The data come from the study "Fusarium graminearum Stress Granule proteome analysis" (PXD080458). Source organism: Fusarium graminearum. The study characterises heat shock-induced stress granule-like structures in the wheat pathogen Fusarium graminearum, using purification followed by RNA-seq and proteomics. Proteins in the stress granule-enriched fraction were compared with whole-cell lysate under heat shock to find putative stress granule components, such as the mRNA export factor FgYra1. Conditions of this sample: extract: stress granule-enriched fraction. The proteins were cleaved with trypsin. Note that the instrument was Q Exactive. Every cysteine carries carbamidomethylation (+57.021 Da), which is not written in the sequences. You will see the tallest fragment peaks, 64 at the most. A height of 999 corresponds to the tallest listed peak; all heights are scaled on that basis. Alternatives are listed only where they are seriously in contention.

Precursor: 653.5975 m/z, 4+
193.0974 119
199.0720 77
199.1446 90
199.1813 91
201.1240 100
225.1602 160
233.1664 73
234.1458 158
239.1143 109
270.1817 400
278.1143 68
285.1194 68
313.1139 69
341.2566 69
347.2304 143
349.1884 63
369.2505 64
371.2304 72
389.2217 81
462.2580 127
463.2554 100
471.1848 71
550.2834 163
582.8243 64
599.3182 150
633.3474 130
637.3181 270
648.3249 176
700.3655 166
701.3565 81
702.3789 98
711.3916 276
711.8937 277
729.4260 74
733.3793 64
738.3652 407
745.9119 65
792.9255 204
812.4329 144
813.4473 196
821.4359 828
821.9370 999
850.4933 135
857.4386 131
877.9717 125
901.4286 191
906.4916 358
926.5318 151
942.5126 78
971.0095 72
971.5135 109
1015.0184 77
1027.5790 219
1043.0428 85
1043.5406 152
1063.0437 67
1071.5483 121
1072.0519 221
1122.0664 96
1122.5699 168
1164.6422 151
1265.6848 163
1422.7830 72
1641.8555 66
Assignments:
234.15 y2
347.23 y3
462.26 y4
599.32 y5
700.37 y6
813.45 y7
926.53 y8
1027.58 y9
1164.64 y10
582.82 y10²⁺
1265.68 y11
633.35 y11²⁺
711.39 y13²⁺
792.93 y14²⁺
1641.86 y15
821.44 y15²⁺
877.97 y16²⁺
906.49 y17²⁺
971.01 y18²⁺
1043.04 y20²⁺
1071.55 y21²⁺
1122.07 y22²⁺
270.18 b3
369.25 b4
857.44 b10
812.43 y15-H2O²⁺
1063.04 y21-NH3²⁺
341.26 a4
199.14 internal-VV
201.12 internal-VT
239.11 internal-TH
278.11 internal-GYG
371.23 internal-AVVT
711.89 y13²⁺ 13C
821.94 y15²⁺ 13C
971.51 y18²⁺ 13C
1043.54 y20²⁺ 13C
1072.05 y21²⁺ 13C
1122.57 y22²⁺ 13C
Peptide candidates:
- VAVVTGGSEGIGYGVTHTLLTHDISK (0.99)
PTMs: none
Elemental formula: C115H187N31O38
Monoisotopic mass: 2610.3653 Da
Mass error: -1.7 ppm
Explained intensity: 71%
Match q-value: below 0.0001
Taxon: Gibberella zeae
Residues the ladder does not order: V1-V3, G7-S8, G14-V15, S25-K26